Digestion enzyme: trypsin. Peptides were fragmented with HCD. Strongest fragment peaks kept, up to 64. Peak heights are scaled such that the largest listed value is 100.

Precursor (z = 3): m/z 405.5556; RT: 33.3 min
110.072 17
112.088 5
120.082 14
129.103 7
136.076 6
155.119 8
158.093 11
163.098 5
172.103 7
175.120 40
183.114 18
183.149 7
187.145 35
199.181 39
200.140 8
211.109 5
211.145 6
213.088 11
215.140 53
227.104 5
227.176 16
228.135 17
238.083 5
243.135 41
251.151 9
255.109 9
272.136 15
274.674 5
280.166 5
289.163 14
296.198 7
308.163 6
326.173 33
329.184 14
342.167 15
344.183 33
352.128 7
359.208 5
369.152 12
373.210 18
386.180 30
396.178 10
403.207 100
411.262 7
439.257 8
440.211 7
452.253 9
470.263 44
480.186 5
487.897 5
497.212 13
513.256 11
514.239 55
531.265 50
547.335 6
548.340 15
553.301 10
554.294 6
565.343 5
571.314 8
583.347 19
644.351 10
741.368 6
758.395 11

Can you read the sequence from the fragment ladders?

At charge 3+, a precursor m/z of 405.5556 gives a neutral mass of 1213.645 Da.

Starting from water plus a proton (19.018), the y series reads from the C-terminus:
y1 175.120: +156.102 = R
y2 289.163: +114.043 = N
y3 403.207: +114.044 = N
y4 531.265: +128.058 = Q
y5 644.351: +113.086 = L/I
y6 758.395: +114.044 = N
Remaining mass between the last y ion and MH+: 456.26 = a gap (residues unknown)

Stepping through the b ions from the N-terminus, beginning from a proton (1.007):
b2 243.135: +242.128 = a mass that would fit E + L/I, or K + N
b3 344.183: +101.048 = T
b5 571.314: +227.131 = a mass that would fit A + R, or L/I + N, or Q + V

Joining the ladders at b 344.183 and y 758.395: 113.08 = L/I

From these steps alone: <gap 242.128>TLNLQNNR. Read L as L or I.

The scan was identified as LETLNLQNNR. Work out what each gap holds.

242.128 = LE (calculated 242.127)
The peptide's calculated mass is 1213.641 Da.

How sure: 99%
Peak annotations: y1 175.120; y2 289.163; y3 403.207; y4 531.265; y5 644.351; y6 758.395; b2 243.135; b3 344.183; b5 571.314; y1-NH3 158.093; y2-NH3 272.136; y3-NH3 386.180; y4-H2O 513.256; y4-NH3 514.239; y6-NH3 741.368; b3-H2O 326.173; b4-H2O 439.257; b5-H2O 553.301; a2 215.140; internal LN-CO 200.140; internal LN 228.135; internal TLN 329.184; imm R-NH3 112.088